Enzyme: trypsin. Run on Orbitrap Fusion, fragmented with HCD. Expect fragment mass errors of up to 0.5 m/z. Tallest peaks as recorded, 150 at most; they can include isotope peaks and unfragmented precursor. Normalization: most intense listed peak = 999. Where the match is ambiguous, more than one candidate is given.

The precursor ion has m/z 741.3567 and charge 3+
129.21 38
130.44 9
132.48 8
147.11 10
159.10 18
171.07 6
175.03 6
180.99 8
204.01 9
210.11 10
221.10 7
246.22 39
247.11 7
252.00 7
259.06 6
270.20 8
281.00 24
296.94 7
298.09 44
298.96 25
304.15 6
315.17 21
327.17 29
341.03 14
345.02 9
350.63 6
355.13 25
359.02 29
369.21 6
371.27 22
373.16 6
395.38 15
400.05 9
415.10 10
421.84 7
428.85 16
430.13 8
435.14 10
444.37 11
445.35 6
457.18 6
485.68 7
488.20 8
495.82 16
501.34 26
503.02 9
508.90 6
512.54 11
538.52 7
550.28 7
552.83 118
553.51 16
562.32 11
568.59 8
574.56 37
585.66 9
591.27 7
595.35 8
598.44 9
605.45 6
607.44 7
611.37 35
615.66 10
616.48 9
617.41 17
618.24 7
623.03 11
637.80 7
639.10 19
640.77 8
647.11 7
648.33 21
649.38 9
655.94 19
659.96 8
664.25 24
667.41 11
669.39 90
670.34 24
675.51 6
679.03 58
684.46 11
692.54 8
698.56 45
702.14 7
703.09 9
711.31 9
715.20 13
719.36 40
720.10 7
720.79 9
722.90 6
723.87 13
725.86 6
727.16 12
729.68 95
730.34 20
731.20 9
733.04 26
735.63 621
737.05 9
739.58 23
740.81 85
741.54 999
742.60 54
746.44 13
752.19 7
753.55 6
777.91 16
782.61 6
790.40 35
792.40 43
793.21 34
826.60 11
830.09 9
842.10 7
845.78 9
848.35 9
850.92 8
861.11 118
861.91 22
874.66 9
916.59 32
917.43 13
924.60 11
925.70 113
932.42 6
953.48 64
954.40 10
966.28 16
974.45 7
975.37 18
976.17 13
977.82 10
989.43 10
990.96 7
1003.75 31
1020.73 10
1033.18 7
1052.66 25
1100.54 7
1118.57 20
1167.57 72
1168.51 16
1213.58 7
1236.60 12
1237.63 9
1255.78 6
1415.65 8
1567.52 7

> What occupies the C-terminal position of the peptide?
That is arginine (R).

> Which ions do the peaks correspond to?
mz,ion
246.22,a3
355.13,b4-18
395.38,y7^2
552.83,y10^2
639.10,b6
669.39,y18^3
679.03,y12^2
792.40,y14^2
861.11,y15^2
925.70,y16^2
1118.57,b10

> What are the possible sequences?
ESGVEHNLHDISDRATTQGR
Estimated probability: 99%

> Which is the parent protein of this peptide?
DUF883 family protein (KEC54_08950, A0AAX3WJ93), residues 36 to 55 (shared; other genes: 2).